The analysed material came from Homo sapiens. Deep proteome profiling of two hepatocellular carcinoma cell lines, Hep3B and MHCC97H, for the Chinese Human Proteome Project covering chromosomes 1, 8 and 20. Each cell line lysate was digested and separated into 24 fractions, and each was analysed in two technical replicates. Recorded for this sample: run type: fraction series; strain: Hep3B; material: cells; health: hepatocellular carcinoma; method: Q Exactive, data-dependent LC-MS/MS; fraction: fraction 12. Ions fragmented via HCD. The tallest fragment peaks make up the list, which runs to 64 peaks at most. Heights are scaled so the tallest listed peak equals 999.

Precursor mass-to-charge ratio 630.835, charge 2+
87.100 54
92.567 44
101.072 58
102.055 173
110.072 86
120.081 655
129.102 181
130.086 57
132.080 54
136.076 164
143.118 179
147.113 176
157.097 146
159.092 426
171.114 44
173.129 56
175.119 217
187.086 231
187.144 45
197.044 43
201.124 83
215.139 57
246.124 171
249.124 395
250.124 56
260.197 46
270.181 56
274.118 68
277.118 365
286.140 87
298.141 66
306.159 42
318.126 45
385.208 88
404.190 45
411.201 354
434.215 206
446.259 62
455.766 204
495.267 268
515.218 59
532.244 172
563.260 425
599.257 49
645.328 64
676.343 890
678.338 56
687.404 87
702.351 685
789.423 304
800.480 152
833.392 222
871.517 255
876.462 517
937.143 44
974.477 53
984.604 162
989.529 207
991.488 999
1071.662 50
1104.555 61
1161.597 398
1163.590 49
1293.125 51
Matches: {"VGIDSILEQMR": 0.99}
Monoisotopic mass: 1259.6544 Da
Cleavages seen: 10 of 10
Residues whose order the peaks leave open: none
Interpreted peaks: y1 = 175.119, y2 = 306.159, y3 = 434.215, y4 = 563.260, y5 = 676.343, y6 = 789.423, y7 = 876.462, y8 = 991.488, y10 = 1161.597, b2 = 157.097, b3 = 270.181, b4 = 385.208, a2 = 129.102, internal GID = 286.140, imm. Q = 101.072, imm. E = 102.055